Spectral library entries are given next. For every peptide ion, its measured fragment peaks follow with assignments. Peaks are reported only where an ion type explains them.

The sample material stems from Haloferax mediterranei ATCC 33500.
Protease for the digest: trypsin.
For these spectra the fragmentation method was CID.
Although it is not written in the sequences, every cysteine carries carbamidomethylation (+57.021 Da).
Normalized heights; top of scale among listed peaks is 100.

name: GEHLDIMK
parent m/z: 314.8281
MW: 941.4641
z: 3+
86.0970/100(imm(L/I)) 104.0503/25(imm(M))
130.0835/8(y1-NH3) 187.0720/13(b2)
278.1499/31(y2) 308.8253/10(parent-H2O 3+)
309.1528/19(parent-NH3 3+) 324.1299/14(b3)
369.6949/9(y6-H2O 2+) 391.2342/20(y3)
434.2190/29(y7-H2O 2+) 443.2220/15(y7 2+)
534.2253/13(b5-H2O) 552.2363/21(b5)
Estimated probability: 95%

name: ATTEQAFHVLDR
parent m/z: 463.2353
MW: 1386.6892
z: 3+
74.0589/73(imm(T)) 84.0426/27(imm(E-H2O))
110.0689/57(imm(H)) 145.0962/80(a2)
173.0921/83(b2) 320.1849/21(y5 2+)
385.1696/20(b4-H2O) 403.2245/26(y3)
405.8720/44(y10 3+) 457.5610/31(parent-NH3 3+)
493.2675/24(y8 2+) 502.2932/21(y4)
557.7802/44(y9 2+) 608.3087/95(y10 2+)
608.8149/100(y10 2+ iso1) 639.3497/19(y5)
Estimated probability: 99%